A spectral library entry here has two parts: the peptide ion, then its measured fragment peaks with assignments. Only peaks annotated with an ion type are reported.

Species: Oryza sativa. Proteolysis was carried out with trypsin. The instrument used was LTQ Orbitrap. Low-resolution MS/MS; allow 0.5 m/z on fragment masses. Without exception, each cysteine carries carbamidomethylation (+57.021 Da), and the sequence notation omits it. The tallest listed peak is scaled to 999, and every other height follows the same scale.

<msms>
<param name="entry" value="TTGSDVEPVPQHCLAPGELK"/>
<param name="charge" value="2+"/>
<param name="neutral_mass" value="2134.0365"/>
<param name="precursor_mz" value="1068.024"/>
<x>1876.84 1875.86 1592.60 1574.57 1556.72 1521.63 1446.85 1445.65 1250.54 1249.55 1248.71 1231.64 1024.50 994.99 887.42 886.30 868.44 837.58 779.01 727.51 723.27 690.40 672.28 625.40 544.41 543.34 525.18</x>
<i>58 92 758 140 53 140 238 801 199 999 198 76 92 93 168 153 102 193 111 47 78 61 85 62 33 365 90</i>
<ann>"y17 iso1" "y17" "b15" "y14 or b15-H2O" "y14-H2O" "b14" "y13 iso1" "y13" "y11 iso1" "y11" "b12" "y11-H2O" "y9" "b19(2+)" "y8" "b9" "b9-H2O" "y15(2+)" "y14-H2O(2+)" "y7" "y13(2+)" "b7" "b7-H2O" "y11(2+)" "y5 iso1" "y5" "y5-H2O"</ann>
</msms>
P(correct): 0.99

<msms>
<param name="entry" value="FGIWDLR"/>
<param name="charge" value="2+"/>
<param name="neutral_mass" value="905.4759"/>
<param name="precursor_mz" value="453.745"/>
<x>759.45 702.39 619.99 619.11 590.23 589.37 504.39 444.84 403.38 351.74 318.15 288.20 205.03</x>
<i>179 310 43 301 126 999 93 143 224 220 55 450 129</i>
<ann>"y6" "y5" "b5 iso1" "b5" "y4 iso1" "y4" "b4" "p-H2O(2+)" "y3" "y5(2+)" "b3" "y2" "b2"</ann>
</msms>
P(correct): 0.99